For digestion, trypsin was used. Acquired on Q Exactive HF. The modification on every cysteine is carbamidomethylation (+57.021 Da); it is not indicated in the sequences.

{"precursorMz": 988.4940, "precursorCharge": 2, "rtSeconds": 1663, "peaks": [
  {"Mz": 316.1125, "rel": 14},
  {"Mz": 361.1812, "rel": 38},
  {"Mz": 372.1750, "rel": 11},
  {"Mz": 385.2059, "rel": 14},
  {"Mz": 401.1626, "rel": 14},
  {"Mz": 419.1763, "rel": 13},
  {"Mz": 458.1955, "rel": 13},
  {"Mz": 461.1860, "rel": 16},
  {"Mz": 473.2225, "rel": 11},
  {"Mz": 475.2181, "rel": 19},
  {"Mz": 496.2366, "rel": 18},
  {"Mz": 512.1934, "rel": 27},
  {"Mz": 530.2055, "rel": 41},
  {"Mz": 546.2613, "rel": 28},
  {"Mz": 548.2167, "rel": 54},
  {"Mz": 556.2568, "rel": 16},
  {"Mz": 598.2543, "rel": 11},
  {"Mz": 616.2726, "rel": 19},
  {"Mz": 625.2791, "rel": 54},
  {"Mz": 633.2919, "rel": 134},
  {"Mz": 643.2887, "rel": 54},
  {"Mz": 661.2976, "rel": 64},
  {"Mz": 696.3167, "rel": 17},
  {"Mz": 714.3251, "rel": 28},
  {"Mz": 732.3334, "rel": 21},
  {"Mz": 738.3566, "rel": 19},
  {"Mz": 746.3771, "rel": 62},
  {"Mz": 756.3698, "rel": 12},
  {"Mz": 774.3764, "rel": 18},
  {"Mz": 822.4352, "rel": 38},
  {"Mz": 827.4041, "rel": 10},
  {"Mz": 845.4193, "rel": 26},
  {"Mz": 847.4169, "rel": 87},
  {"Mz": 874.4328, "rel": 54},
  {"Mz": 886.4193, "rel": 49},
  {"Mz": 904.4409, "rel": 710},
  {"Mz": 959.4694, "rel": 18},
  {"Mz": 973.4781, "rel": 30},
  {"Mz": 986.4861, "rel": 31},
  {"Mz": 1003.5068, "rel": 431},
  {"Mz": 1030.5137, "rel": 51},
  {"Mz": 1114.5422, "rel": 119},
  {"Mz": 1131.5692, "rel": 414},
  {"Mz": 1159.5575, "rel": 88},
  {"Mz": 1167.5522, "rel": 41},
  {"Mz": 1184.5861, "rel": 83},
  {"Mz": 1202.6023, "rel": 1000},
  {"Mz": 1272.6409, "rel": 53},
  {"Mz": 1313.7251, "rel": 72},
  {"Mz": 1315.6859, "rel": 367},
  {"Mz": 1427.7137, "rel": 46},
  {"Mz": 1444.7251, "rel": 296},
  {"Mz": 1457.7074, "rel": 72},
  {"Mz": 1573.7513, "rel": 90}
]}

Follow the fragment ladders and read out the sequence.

The precursor sits at m/z 988.4940 with charge 2+, so the neutral mass is 1974.973 Da.

The y series is read from the C-terminus and starts from water plus a proton (19.018):
y? 361.1812: +342.1634 = a gap (could be R + W, in either order)
y? 475.2181: +114.0369 = N
y? 546.2613: +71.0432 = A
y? 633.2919: +87.0306 = S
y? 746.3771: +113.0852 = L/I
y? 847.4169: +101.0398 = T
y? 904.4409: +57.0240 = G
y? 1003.5068: +99.0659 = V
y? 1131.5692: +128.0624 = Q
y? 1202.6023: +71.0331 = A
y? 1315.6859: +113.0836 = L/I
y? 1444.7251: +129.0392 = E
y? 1573.7513: +129.0262 = E
Remaining mass between the last y ion and MH+: 402.23 = a gap (residues unknown)

Reading from the N-terminal end, the b series starts at a proton (1.007):
b? 661.2976: +660.2903 = a gap (residues unknown)
b? 774.3764: +113.0788 = L/I
b? 845.4193: +71.0429 = A
b? 973.4781: +128.0588 = Q

That gives {402.23}EELAQVGTLSAN{342.1634}; these steps do not settle the rest. I and L are not distinguished.

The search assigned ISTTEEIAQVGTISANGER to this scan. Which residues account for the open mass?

ISTT weighs 402.211, for the gap of 402.23.
GER weighs 342.165, for the gap of 342.1634.
Total: 1974.986 Da calculated, 1974.973 Da from the precursor.

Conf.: 99%
Ion assignments:
| m/z | ion |
|---|---|
| 361.1812 | y3 |
| 372.1750 | int. EEI |
| 385.2059 | b4-H2O |
| 419.1763 | int. STTE |
| 458.1955 | y4-NH3 |
| 461.1860 | int. TTEE |
| 473.2225 | int. TEEI |
| 475.2181 | y4 |
| 546.2613 | y5 |
| 616.2726 | y6-NH3 |
| 633.2919 | y6 |
| 643.2887 | b6-H2O |
| 661.2976 | b6 |
| 746.3771 | y7 |
| 756.3698 | b7-H2O |
| 774.3764 | b7 |
| 827.4041 | b8-H2O |
| 845.4193 | b8 |
| 847.4169 | y8 |
| 886.4193 | y9-H2O |
| 904.4409 | y9 |
| 973.4781 | b9 |
| 986.4861 | y10-NH3 |
| 1003.5068 | y10 |
| 1114.5422 | y11-NH3 |
| 1131.5692 | y11 |
| 1184.5861 | y12-H2O |
| 1202.6023 | y12 |
| 1315.6859 | y13 |
| 1427.7137 | y14-NH3 |
| 1444.7251 | y14 |
| 1573.7513 | y15 |